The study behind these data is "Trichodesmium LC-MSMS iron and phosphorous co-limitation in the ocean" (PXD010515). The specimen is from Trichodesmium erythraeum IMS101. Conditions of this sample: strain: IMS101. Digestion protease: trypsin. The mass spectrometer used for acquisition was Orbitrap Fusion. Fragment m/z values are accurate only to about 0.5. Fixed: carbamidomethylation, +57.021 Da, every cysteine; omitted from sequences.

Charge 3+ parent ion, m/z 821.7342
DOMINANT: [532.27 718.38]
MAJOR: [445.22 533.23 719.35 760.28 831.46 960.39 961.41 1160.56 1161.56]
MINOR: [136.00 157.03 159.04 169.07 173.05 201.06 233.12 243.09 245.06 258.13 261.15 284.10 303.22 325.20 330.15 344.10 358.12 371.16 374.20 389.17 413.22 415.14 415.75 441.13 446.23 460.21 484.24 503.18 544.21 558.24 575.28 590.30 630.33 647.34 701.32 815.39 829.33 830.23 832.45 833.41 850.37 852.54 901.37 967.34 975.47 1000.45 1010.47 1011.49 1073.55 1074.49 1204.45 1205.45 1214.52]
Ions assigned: 303.22 = y3, 374.20 = y4, 445.22 = y5, 532.27 = y6, 718.38 = y7, 831.46 = y8, 1073.55 = y10, 1160.56 = y11, 630.33 = y12^2, 852.54 = y16^2, 261.15 = b2, 389.17 = b3, 460.21 = b4, 575.28 = b5, 760.28 = b7, 1204.45 = b11, 1010.47 = b18^2, 701.32 = y7-NH3, 243.09 = b2-H2O, 371.16 = b3-H2O, 558.24 = b5-NH3, 829.33 = b8-H2O, 233.12 = a2, 960.39 = b9 or y9, 159.04 = imm. W, 446.23 = y5+i, 533.23 = y6+i, 719.35 = y7+i, 830.23 = b8-H2O+i, 832.45 = y8+i, 1205.45 = b11+i
Candidate: M[+15.9949]LQADGQSLEDVSLELWSAAAGR
Match probability: 0.99
Modifications: oxidation on M1 | Theoretical neutral mass: 2462.1748 Da | Error: +2.4 ppm | Backbone bonds with an ion: 14 of 22 | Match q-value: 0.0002 | Species: Trichodesmium erythraeum | Residues the ladder does not order: M1-L2, G6-Q7, S8-D11, L14-E15, A21-R23